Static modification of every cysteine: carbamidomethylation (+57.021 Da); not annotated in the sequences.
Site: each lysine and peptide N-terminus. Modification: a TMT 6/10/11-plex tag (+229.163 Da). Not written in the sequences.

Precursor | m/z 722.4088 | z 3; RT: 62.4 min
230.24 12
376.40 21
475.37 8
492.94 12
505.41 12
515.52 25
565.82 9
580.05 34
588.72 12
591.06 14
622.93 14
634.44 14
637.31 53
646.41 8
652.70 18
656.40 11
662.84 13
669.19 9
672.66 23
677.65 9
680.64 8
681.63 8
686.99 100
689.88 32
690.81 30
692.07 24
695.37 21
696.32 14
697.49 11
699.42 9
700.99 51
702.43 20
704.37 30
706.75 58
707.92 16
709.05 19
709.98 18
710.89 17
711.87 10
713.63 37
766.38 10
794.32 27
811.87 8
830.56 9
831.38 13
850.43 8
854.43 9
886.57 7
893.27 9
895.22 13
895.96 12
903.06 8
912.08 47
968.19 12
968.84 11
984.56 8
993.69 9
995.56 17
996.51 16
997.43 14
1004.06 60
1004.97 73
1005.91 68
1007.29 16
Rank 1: ISLKEENVCEEK
Assignment confidence: high, 99%
Modified residues: only the fixed ones
Calculated monoisotopic mass: 2164.2018 Da
Precursor mass error: +1.3 ppm
Explained intensity: 22%
Source protein: Terminal uridylyltransferase 7 (TUT7, Q5VYS8)
Observed mass: 2164.205 Da
Stretches of unproven order: S2-L3, K4-E6
Interpreted peaks:
  376.40 y1
  505.41 y2
  515.52 b5 2+ or a3
  580.05 b6 2+
  634.44 y3
  637.31 b7 2+
  677.65 b8-H2O 2+
  766.38 b9 2+
  794.32 y4
  811.87 y9 2+
  886.57 b11-H2O 2+
  893.27 y5
  895.96 b11 2+
  903.06 y11-H2O 2+
  912.08 y11 2+

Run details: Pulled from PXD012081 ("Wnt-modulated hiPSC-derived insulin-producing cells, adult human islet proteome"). The origin of the sample is Homo sapiens. Recorded for this sample: run type: fraction series; material: hiPSC-derived pancreatic endocrine cells and adult pancreatic islets (mixed in TMT pool); extract: basic pH reversed-phase peptide fraction. The proteins underwent trypsin digestion. The measurements used Orbitrap Fusion as the mass spectrometer and CID for fragmentation. Fragment tolerance: 0.5 m/z.